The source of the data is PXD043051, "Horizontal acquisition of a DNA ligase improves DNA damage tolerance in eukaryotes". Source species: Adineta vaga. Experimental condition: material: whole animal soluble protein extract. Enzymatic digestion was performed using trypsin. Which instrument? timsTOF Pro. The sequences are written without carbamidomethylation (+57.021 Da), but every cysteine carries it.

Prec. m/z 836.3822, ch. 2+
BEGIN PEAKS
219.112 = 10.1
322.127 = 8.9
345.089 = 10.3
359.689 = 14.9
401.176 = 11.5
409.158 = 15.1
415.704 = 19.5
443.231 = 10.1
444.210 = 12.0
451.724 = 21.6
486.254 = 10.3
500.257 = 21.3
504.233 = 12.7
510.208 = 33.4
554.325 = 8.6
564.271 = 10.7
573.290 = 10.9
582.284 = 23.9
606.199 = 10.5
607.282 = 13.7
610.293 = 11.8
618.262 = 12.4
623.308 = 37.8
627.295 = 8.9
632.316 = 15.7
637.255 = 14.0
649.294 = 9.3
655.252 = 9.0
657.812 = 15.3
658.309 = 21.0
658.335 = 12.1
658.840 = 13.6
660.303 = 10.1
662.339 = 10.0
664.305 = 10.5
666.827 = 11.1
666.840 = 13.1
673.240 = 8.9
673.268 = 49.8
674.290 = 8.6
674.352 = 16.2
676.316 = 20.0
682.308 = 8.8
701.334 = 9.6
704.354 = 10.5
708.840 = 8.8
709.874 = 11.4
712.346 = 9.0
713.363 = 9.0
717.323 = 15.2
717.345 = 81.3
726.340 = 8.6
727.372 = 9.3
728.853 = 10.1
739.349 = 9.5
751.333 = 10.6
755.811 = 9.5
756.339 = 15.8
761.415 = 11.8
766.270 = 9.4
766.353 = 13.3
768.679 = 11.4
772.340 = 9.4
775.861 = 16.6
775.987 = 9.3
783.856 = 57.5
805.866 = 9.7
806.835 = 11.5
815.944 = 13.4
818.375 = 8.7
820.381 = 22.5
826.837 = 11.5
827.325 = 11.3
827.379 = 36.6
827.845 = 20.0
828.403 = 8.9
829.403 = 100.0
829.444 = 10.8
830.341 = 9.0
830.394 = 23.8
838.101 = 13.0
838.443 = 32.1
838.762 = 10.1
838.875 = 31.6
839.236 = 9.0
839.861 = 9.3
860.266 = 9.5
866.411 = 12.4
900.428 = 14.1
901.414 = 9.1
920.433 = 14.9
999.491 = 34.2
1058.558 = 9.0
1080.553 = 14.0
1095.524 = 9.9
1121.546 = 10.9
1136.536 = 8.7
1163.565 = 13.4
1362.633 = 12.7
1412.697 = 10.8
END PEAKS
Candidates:
- HVTPEHQAVYTSTDS (prob. 0.99)
Modified residues: none
Monoisotopic mass: 1670.7536 Da
Matched intensity: 35%
Bond coverage: 10 of 14
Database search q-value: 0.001
Measured neutral mass: 1670.750 Da
Specificity: one end was not made by the enzyme
Residues whose order the peaks leave open: H1-E5
Assignments: 322.13: y3; 409.16: y4; 510.21: y5; 673.27: y6; 772.34: y7; 564.27: b5; 701.33: b6; 829.40: b7; 900.43: b8; 999.49: b9; 500.26: b9++; 632.32: b11++; 726.34: b13++; 783.86: b14++; 655.25: y6-H2O; 623.31: b11-H2O++; 666.83: b12-H2O++; 717.35: b13-H2O++; 827.38: precursor-H2O++